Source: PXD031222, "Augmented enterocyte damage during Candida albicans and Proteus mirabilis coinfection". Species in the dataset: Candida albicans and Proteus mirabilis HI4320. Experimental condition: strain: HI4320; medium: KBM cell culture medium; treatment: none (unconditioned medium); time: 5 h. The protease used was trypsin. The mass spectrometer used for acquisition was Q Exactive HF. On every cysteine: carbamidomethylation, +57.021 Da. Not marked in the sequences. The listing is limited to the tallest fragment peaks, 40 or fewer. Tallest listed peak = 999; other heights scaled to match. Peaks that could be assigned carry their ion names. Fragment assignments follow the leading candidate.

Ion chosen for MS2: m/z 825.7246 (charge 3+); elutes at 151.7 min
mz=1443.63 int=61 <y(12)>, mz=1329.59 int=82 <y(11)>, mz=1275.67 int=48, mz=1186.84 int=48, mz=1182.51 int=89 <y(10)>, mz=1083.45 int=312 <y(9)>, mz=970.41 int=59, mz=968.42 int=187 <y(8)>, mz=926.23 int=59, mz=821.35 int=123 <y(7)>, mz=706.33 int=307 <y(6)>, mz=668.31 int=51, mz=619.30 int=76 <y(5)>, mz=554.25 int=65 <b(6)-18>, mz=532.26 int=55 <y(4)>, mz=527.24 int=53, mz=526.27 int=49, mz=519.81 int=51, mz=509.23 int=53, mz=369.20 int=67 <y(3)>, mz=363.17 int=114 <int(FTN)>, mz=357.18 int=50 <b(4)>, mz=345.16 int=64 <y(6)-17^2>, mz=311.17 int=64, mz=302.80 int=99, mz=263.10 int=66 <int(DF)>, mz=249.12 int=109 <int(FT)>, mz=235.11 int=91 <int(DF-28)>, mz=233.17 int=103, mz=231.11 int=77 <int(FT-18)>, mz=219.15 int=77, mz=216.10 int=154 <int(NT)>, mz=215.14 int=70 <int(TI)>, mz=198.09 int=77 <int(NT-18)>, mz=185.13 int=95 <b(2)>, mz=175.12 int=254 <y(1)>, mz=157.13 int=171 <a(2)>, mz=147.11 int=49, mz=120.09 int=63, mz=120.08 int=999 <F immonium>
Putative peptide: LAGDNTIVFTNFVDFDSSYGHR
Conf.: secure
Next best: -
Mods: none
Theoretical neutral mass: 2474.1503 Da
Cleavages seen: 13 of 21
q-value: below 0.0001
Protein match: Phosphopentomutase (deoB, B4EWA2)
Species: Proteus mirabilis
Observed mass: 2474.152 Da